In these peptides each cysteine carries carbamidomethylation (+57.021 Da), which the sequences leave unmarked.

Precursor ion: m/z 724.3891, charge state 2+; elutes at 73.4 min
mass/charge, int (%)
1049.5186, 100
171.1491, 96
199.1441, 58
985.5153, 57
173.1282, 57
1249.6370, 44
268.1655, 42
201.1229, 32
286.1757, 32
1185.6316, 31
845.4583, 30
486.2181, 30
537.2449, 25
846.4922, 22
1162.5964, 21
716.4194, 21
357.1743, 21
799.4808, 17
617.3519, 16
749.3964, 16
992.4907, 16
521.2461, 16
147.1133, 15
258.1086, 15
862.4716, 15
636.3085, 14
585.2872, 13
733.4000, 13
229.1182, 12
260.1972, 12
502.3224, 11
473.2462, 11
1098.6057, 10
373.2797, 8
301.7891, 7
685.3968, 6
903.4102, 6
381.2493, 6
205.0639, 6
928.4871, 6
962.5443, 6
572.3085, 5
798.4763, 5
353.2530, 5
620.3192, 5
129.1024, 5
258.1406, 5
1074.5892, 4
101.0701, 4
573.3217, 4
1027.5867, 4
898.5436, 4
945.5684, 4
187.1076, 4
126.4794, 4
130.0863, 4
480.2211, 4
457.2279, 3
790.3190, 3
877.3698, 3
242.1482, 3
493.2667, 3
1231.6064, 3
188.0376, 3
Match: VVSIGM(+15.99)EVDELLK
ID confidence: confident, 99%
Elemental formula: C63H110N14O22S
Monoisotopic mass: 1446.7640 Da
Mass error: -0.2 ppm
Explained intensity: 69%
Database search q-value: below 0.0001
Fragment annotation:
- y1-H2O, 129.1024
- y1-NH3, 130.0863
- y1, 147.1133
- a2, 171.1491
- int(SI-CO), 173.1282
- int(VS), 187.1076
- b2, 199.1441
- int(SI), 201.1229
- int(GM(+15.99)), 205.0639
- int(EV), 229.1182
- y2, 260.1972
- b3-H2O, 268.1655
- b3, 286.1757
- y3, 373.2797
- b4-H2O, 381.2493
- int(VDEL), 457.2279
- y4, 502.3224
- y5, 617.3519
- y6, 716.4194
- y7, 845.4583
- y9-CH4SO, 985.5153
- y8, 992.4907
- y9, 1049.5186
- y10-CH4SO, 1098.6057
- y10, 1162.5964
- y11-CH4SO, 1185.6316
- y11, 1249.6370

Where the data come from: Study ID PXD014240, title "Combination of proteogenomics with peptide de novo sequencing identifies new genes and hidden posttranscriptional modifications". The specimen is from Sordaria macrospora. The sample: strain: R19027 (wild type); genotype: wild type; genome: PRJNA391581; material: mycelium; time: 7 days; medium: BMM liquid medium; method: trypsin digestion, pH 8. Enzyme: trypsin.